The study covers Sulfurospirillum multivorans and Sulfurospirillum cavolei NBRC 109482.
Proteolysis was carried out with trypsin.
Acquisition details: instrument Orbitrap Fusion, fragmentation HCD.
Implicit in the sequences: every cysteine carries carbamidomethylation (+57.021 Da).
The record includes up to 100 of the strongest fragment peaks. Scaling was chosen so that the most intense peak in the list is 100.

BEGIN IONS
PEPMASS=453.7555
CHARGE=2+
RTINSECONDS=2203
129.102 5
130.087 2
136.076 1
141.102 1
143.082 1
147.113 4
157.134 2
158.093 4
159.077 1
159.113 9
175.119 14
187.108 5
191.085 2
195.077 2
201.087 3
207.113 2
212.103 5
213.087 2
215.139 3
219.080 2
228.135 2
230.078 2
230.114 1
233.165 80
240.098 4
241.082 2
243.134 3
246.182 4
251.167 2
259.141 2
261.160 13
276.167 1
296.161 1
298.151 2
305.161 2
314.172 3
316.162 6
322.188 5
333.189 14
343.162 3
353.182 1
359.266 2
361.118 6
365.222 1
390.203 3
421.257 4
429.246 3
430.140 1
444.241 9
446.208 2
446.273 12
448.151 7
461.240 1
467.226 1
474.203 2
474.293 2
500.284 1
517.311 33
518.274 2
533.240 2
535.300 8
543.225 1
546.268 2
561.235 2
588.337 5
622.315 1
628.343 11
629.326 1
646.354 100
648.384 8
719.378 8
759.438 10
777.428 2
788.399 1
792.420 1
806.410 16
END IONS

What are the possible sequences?
FIEALGTR
Match probability: 99%

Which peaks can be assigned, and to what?
158.093 y1-17
159.077 internal GT
175.119 y1
201.087 internal EA
215.139 internal IE-28
233.165 a2
243.134 internal IE
259.141 y2-17
261.160 b2
276.167 y2
296.161 internal IEA-18
314.172 internal IEA
316.162 y3-17
333.189 y3
390.203 b3
429.246 y4-17
446.273 y4
461.240 b4
500.284 y5-17
517.311 y5
628.343 y6-18
629.326 y6-17
646.354 y6
759.438 y7

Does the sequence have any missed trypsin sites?
No.

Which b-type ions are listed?
b2, b3 and b4.

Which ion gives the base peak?
m/z 646.354 corresponds to y6, i.e. the last 6 residues (EALGTR), charge 1+.